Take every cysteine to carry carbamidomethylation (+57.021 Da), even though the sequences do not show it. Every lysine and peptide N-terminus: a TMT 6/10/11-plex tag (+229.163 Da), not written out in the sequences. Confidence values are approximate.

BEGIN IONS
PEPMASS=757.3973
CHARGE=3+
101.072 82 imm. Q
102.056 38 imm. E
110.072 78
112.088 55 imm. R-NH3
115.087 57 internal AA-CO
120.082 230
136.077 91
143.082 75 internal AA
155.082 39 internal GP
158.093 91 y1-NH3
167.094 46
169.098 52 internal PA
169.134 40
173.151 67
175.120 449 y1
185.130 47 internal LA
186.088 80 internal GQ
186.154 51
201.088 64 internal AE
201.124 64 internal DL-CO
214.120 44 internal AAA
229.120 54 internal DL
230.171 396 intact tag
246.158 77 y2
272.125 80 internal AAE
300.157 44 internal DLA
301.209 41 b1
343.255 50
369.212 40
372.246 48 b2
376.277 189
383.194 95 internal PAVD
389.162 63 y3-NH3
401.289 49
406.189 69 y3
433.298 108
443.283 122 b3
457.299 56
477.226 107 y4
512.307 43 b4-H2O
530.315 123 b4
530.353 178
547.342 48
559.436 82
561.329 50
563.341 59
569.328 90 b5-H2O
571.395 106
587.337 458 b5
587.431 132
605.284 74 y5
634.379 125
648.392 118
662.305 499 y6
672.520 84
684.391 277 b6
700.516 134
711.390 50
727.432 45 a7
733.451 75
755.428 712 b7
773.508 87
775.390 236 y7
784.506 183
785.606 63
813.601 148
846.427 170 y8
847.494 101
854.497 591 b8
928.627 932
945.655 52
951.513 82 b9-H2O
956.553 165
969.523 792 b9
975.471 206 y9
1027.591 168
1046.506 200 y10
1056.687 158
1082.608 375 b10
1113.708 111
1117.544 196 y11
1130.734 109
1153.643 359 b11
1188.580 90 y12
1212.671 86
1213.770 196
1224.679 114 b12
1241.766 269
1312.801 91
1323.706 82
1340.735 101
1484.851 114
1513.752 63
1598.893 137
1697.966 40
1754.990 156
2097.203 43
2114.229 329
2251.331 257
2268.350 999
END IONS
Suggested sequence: AAASGPAVDLAAAEALGQACAR
Match probability: 99%
PTMs: only the fixed ones
Elemental formula: C92[13C]4H161N28[15N]O32S
Calculated mass: 2269.1688 Da
Precursor error: +0.6 ppm
Cleavages seen: 21 of 21
From protein: Porphobilinogen deaminase (hemC, Q0K7M5)
Residues: 289-310
Species: Cupriavidus necator

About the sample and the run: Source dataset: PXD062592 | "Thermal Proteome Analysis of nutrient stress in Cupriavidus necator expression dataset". The sample under study is from Cupriavidus necator H16. Digestion protease: trypsin. Spectra from Q Exactive. Note that fragments of known charge are reported as if singly charged.